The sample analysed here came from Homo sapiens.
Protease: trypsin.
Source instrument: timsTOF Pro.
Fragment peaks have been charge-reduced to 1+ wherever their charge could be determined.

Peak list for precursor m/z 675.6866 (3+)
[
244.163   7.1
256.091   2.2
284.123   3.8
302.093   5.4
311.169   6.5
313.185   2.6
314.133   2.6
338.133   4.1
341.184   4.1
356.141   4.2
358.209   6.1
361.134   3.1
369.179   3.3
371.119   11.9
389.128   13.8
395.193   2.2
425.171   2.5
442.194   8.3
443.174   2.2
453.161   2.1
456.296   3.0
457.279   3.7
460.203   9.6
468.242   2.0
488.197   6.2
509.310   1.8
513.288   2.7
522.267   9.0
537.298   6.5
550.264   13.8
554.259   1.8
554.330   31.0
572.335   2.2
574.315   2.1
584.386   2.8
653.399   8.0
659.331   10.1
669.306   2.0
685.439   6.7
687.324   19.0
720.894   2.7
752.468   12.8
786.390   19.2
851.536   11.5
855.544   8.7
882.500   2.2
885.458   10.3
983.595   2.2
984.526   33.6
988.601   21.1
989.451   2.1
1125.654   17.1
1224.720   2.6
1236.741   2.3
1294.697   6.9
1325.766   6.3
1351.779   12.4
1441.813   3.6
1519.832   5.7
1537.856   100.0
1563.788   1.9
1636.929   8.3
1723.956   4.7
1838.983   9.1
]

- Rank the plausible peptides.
  GEDSVPDTVHHVVVPVNPK, probability 0.99

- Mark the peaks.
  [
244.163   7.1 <y2>
256.091   2.2 <?>
284.123   3.8 <?>
302.093   5.4 <b3>
311.169   6.5 <internal-PVN>
313.185   2.6 <?>
314.133   2.6 <internal-PDT>
338.133   4.1 <?>
341.184   4.1 <y3-NH3>
356.141   4.2 <?>
358.209   6.1 <y3>
361.134   3.1 <a4>
369.179   3.3 <?>
371.119   11.9 <b4-H2O>
389.128   13.8 <b4>
395.193   2.2 <?>
425.171   2.5 <?>
442.194   8.3 <?>
443.174   2.2 <?>
453.161   2.1 <?>
456.296   3.0 <?>
457.279   3.7 <y4>
460.203   9.6 <a5>
468.242   2.0 <?>
488.197   6.2 <b5>
509.310   1.8 <?>
513.288   2.7 <?>
522.267   9.0 <?>
537.298   6.5 <y5-NH3>
550.264   13.8 <internal-PDTVH>
554.259   1.8 <?>
554.330   31.0 <y5>
572.335   2.2 <?>
574.315   2.1 <?>
584.386   2.8 <?>
653.399   8.0 <y6>
659.331   10.1 <?>
669.306   2.0 <?>
685.439   6.7 <?>
687.324   19.0 <internal-PDTVHH>
720.894   2.7 <y13^2+>
752.468   12.8 <y7>
786.390   19.2 <?>
851.536   11.5 <y8>
855.544   8.7 <?>
882.500   2.2 <?>
885.458   10.3 <?>
983.595   2.2 <?>
984.526   33.6 <y18^2+>
988.601   21.1 <y9>
989.451   2.1 <?>
1125.654   17.1 <y10>
1224.720   2.6 <y11>
1236.741   2.3 <?>
1294.697   6.9 <?>
1325.766   6.3 <y12>
1351.779   12.4 <?>
1441.813   3.6 <?>
1519.832   5.7 <y14-H2O>
1537.856   100.0 <y14>
1563.788   1.9 <?>
1636.929   8.3 <y15>
1723.956   4.7 <y16>
1838.983   9.1 <y17>
]

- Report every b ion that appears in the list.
  b3, b4 and b5.

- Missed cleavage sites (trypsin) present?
  No missed sites.